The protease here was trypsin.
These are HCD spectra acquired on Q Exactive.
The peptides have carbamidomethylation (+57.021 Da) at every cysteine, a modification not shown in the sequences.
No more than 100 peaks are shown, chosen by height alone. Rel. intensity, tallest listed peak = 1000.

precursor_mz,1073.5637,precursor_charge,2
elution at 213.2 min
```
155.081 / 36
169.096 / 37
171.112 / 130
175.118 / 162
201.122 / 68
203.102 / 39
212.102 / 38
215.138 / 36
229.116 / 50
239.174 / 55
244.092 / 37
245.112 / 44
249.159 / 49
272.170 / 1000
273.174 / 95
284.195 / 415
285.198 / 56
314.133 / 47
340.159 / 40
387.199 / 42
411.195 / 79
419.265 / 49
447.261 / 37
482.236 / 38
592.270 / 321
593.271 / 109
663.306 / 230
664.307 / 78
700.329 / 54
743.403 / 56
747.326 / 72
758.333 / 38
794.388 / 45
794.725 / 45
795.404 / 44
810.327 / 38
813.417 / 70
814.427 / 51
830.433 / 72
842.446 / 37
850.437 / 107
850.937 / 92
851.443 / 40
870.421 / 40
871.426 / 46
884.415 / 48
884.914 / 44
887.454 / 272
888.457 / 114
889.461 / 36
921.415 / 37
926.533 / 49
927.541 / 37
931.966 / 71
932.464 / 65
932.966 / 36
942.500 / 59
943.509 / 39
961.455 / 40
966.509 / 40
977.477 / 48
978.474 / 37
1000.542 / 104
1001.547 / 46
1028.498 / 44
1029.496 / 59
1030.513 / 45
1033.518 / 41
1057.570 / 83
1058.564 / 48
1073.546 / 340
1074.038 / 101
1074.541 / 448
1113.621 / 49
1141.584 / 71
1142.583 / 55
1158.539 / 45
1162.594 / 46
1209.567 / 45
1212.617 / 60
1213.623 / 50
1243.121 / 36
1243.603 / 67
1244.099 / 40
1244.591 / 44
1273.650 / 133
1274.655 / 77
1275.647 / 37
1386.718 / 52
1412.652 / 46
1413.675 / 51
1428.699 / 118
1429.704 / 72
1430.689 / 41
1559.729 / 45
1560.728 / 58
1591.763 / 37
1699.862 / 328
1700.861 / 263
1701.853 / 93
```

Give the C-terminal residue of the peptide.
R (arginine).

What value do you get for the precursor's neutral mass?
Computed: 2145.113 Da. Method: (m/z − 1.00728) × 2.

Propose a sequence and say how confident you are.
GILYPDTICLIGSGTVVDPR (99%)

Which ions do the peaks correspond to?
175.118 -> y1, 272.170 -> y2, 387.199 -> y3, 743.403 -> y7, 830.433 -> y8, 887.454 -> y9, 1000.542 -> y10, 1113.621 -> y11, 1273.650 -> y12, 1699.862 -> y16, 850.437 -> y16++, 931.966 -> y17++, 171.112 -> b2, 284.195 -> b3, 447.261 -> b4, 870.421 -> y9-NH3, 419.265 -> a4, 201.122 -> internal TV, 215.138 -> internal TI, 314.133 -> internal PDT, 700.329 -> internal PDTICL, 273.174 -> y2 M+1, 285.198 -> b3 M+1, 850.937 -> y16++ M+1, 851.443 -> y16++ M+2, 888.457 -> y9 M+1, 889.461 -> y9 M+2, 932.464 -> y17++ M+1, 932.966 -> y17++ M+2, 1001.547 -> y10 M+1, 1274.655 -> y12 M+1, 1700.861 -> y16 M+1, 1701.853 -> y16 M+2